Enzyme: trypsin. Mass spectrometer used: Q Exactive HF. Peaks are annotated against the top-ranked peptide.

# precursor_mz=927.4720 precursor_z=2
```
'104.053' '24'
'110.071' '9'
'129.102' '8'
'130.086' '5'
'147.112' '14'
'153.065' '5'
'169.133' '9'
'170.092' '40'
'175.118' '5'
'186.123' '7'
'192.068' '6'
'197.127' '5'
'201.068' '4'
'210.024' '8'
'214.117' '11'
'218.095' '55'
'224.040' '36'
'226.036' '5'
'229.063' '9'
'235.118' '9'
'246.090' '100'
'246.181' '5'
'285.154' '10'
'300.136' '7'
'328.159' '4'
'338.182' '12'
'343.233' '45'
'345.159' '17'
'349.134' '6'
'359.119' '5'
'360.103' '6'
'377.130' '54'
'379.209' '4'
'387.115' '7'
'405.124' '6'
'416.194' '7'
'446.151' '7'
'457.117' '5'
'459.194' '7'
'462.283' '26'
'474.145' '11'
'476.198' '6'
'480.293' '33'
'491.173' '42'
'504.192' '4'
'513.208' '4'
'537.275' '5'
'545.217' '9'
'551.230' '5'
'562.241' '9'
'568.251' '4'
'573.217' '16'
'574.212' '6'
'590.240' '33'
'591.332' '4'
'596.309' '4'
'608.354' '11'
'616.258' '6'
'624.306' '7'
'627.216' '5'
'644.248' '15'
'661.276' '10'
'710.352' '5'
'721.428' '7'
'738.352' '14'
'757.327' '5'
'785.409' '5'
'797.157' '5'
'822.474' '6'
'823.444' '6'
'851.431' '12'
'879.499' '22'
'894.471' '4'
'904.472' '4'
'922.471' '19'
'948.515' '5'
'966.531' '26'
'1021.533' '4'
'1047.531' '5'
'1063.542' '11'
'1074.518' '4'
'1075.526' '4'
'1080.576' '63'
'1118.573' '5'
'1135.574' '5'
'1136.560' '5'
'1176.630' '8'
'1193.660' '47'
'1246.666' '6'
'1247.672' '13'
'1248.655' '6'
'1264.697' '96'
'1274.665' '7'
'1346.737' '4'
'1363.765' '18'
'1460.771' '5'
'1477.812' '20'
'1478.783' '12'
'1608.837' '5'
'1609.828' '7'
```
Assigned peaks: 104.053 (immonium M), 110.071 (immonium H), 129.102 (y1-H2O+), 130.086 (y1-NH3+), 147.112 (y1+), 169.133 (internal PV-CO), 186.123 (internal NV-CO), 197.127 (internal PV), 214.117 (internal NV), 218.095 (a2+), 229.063 (b2-NH3+), 235.118 (internal HP), 246.090 (b2+), 246.181 (y2+), 285.154 (internal NVA), 343.233 (y3+), 345.159 (internal MNV), 349.134 (a3+), 359.119 (b3-H2O+), 360.103 (b3-NH3+), 377.130 (b3+), 379.209 (internal LQH), 416.194 (internal MNVA), 462.283 (y4-H2O+), 474.145 (b4-NH3+), 476.198 (internal MMNV), 480.293 (y4+), 491.173 (b4+), 573.217 (b5-NH3+), 590.240 (b5+), 608.354 (y5+), 644.248 (b6-NH3+), 661.276 (b6+), 721.428 (y6+), 757.327 (b7-NH3+), 822.474 (y7+), 879.499 (y8+), 948.515 (y9-H2O+), 966.531 (y9+), 1063.542 (y10-NH3+), 1080.576 (y10+), 1176.630 (y11-NH3+), 1193.660 (y11+), 1247.672 (y12-NH3+), 1264.697 (y12+), 1346.737 (y13-NH3+), 1363.765 (y13+), 1460.771 (y14-NH3+), 1477.812 (y14+), 1608.837 (y15+), 1609.828 (y15+ 13C)
What it could be:
1. NMMNVALNSGTLQHPVK, confident, 99%
Modified residues: none | Molecular formula: C78H132N24O24S2 | Calculated mass: 1852.9288 Da | Precursor error: +0.4 ppm | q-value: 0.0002 | Neutral mass: 1852.929 Da | Stretches of unproven order: N1-M2